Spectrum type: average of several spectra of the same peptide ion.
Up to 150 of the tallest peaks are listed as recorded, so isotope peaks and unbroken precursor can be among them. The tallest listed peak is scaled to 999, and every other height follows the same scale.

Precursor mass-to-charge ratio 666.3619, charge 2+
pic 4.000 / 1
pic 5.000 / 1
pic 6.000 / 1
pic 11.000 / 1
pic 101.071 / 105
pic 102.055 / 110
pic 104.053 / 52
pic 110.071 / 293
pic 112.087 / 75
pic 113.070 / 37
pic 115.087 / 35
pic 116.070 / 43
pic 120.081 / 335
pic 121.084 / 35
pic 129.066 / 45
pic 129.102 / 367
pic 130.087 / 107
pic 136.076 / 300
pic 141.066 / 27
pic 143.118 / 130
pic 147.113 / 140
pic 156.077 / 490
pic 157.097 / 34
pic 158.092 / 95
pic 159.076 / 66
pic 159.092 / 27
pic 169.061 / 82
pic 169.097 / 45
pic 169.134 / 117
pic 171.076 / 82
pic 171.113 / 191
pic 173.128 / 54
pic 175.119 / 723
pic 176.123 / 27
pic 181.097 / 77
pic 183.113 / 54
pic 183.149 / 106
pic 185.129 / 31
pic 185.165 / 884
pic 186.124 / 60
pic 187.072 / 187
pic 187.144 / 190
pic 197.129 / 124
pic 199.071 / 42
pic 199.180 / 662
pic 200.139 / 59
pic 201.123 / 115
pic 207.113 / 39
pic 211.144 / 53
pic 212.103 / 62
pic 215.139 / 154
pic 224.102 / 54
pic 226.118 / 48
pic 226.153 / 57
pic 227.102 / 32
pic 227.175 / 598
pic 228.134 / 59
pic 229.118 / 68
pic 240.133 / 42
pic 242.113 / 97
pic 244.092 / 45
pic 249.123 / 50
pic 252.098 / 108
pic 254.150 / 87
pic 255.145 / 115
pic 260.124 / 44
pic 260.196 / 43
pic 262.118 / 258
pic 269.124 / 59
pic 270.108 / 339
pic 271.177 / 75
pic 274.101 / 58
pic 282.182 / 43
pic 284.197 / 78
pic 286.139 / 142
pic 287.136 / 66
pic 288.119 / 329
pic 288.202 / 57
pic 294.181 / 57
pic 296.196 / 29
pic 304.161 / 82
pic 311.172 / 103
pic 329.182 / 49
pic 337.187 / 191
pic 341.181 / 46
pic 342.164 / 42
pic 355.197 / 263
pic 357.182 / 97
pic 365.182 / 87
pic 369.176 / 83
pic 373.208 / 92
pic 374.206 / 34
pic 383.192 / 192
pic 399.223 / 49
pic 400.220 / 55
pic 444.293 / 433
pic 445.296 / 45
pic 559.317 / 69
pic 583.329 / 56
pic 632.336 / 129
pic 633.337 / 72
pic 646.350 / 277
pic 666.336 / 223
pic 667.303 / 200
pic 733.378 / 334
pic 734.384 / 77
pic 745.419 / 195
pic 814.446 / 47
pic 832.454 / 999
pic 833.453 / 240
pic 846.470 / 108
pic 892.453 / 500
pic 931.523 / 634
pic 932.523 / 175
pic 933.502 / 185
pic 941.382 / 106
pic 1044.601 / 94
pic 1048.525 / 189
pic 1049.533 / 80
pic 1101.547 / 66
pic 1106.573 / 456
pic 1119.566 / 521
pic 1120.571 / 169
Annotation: 175.119 -> y1 +R, 288.202 -> y2 +I, 444.293 -> y4 +GV, 559.317 -> y5 +D, 646.350 -> y6 +S, 745.419 -> y7 +V, 373.208 -> y7++, 832.454 -> y8 +S, 931.523 -> y9 +V, 1044.601 -> y10 +I, 187.072 -> b2 +EG, 288.119 -> b3 +T, 158.092 -> y1-NH3, 271.177 -> y2-NH3, 814.446 -> y8-H2O, 169.061 -> b2-H2O, 270.108 -> b3-H2O, 383.192 -> b4-H2O, 102.055 -> a1, 159.076 -> a2, 260.124 -> a3, 112.087 -> immonium R-NH3, 176.123 -> y1 M+1, 445.296 -> y4 M+1, 833.453 -> y8 M+1, 932.523 -> y9 M+1
Putative IDs:
#1 EGTIVSVSDGVIR	99%
Modifications: none
Calculated monoisotopic mass: 1330.7092 Da
Share of listed intensity explained: 31%
Protein's organism: Escherichia coli
Stretches of unproven order: E1-G2, G10-V11

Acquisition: The sample was obtained from Escherichia coli. Fragmentation type: HCD.